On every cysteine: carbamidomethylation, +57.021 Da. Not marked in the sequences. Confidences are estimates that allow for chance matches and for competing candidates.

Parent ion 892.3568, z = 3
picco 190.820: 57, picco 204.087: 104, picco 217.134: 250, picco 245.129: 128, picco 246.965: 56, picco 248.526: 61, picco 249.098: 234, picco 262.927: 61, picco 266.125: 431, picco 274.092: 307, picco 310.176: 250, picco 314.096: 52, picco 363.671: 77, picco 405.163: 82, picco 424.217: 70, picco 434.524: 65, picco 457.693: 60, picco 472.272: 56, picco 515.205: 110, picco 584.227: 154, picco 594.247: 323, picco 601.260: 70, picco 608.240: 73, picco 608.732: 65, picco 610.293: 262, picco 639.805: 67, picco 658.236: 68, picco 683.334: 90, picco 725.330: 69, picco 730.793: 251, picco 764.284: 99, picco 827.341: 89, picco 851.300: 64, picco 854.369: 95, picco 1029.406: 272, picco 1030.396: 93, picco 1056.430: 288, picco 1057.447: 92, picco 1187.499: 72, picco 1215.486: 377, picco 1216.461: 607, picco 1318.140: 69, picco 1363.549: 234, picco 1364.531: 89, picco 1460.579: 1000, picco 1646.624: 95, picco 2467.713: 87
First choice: HQSACKDSDWPFCSDEDWNYK (prob. 0.99)
Mass error: -0.1 ppm; Bond coverage: 13 of 20; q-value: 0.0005; Precursor neutral mass: 2674.049 Da; Order not fixed by the main ion series: H1-Q2, S3-C5, K6-D7, P11-F12, S14-D15, Y20-K21
Annotated peaks:
310.18  y2 +YK
424.22  y3 +N
610.29  y4 +W
725.33  y5 +D
854.37  y6 +E
1056.43  y8 +SD
1216.46  y9 +C
608.73  y9^2
1460.58  y11 +PF
730.79  y11^2
266.13  b2 +HQ
584.23  b5 +SAC
827.34  b7 +KD
457.69  b8^2 +S
1029.41  b9 +D
515.21  b9^2
1215.49  b10 +W
608.24  b10^2
249.10  b2-17
204.09  b4-17^2
217.13  internal PF-28
245.13  internal PF

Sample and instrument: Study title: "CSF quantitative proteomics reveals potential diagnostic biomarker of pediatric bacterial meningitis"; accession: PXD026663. Organism(s): Homo sapiens. Digestion protease: trypsin. Instrument | Q Exactive. Peaks come from MaxQuant's processed lists, in which most multiply charged fragments are given as 1+.